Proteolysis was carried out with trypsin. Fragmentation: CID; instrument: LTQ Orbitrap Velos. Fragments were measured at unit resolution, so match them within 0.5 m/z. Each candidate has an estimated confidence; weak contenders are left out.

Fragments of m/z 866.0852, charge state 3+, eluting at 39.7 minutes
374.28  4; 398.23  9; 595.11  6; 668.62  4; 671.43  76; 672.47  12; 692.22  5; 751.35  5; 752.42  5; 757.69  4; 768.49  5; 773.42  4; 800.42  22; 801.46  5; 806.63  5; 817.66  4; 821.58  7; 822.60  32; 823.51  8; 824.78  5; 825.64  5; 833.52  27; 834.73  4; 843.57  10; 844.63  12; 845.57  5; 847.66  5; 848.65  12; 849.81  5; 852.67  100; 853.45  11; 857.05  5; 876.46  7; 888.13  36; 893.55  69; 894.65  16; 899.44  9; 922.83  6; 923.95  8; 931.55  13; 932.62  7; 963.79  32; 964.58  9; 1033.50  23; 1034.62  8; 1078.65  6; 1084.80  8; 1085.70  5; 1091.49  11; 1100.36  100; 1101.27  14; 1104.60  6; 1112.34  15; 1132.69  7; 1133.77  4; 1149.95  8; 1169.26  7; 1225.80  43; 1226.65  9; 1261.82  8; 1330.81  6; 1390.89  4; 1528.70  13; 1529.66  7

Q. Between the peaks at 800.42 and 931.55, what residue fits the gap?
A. The difference is 131.13, which corresponds to methionine (M), residue mass 131.04.

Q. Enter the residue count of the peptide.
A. 24 residues in total.

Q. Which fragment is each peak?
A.
* 374.28 = y3 +NLK
* 671.43 = y6 +PAE
* 800.42 = y7 +E
* 931.55 = y8 +M
* 1078.65 = y9 +M(ox)
* 768.49 = y13++
* 852.67 = y15++ +PA
* 888.13 = y16++ +A
* 1100.36 = y20++
* 398.23 = b4
* 822.60 = b8
* 893.55 = b9 +A
* 1132.69 = b12 +PAA
* 1261.82 = b13 +E
* 1390.89 = b14 +E
* 833.52 = b16++ +QM(ox)
* 963.79 = b18++ +ME
* 1112.34 = b21++ +PAE
* 1169.26 = b22++ +N
* 1225.80 = b23++ +L
* 843.57 = y15-H2O++
* 876.46 = b9-NH3
* 672.47 = y6 M+1
* 801.46 = y7 M+1
* 823.51 = b8 M+1
* 894.65 = b9 M+1
* 932.62 = y8 M+1
* 1133.77 = b12 M+1

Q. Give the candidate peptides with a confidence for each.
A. VAQVPQQAAPAAEEQM(ox)MEPAENLK
Probability: 0.98

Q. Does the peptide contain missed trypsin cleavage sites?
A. Zero.

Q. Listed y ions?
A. y3, y6, y7, y8, y9, y13, y15, y16 and y20.